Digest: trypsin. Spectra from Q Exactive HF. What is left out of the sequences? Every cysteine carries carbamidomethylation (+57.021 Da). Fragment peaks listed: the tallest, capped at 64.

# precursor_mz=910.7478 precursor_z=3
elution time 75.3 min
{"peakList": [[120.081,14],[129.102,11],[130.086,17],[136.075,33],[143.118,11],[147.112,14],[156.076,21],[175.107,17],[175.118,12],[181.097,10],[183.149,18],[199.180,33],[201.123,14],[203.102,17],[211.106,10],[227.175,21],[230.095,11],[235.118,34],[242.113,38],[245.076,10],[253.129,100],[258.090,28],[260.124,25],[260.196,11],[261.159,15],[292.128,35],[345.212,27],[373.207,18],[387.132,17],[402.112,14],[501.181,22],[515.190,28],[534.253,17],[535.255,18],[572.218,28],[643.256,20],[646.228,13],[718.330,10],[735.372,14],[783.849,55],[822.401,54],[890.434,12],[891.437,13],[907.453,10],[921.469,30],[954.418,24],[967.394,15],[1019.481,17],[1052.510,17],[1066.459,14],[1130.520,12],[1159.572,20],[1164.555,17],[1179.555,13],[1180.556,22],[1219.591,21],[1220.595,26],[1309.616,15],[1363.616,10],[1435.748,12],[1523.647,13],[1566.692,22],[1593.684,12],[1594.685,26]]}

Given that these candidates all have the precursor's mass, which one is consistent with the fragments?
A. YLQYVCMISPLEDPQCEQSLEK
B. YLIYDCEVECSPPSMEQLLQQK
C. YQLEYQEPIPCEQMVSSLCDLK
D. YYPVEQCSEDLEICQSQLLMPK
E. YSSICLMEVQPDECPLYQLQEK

C - YQLEYQEPIPCEQMVSSLCDLK. In terms of matched b and y ions, the counts are 1 for A, 1 for B, 14 for C, 1 for D and 1 for E.

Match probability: 90%
Identified fragments: y1-H2O+ (129.102) | y1-NH3+ (130.086) | imm Y (136.075) | y1+ (147.112) | y2+ (260.196) | b2+ (292.128) | int. PCE (387.132) | int. PCEQ (515.190) | b4+ (534.253) | y4+ (535.255) | int. PCEQM (646.228) | y6+ (735.372) | y13++ (783.849) | y7+ (822.401) | y8+ (921.469) | b7+ (954.418) | y9+ (1052.510) | b9+ (1164.555) | y11+ (1309.616) | y13+ (1566.692)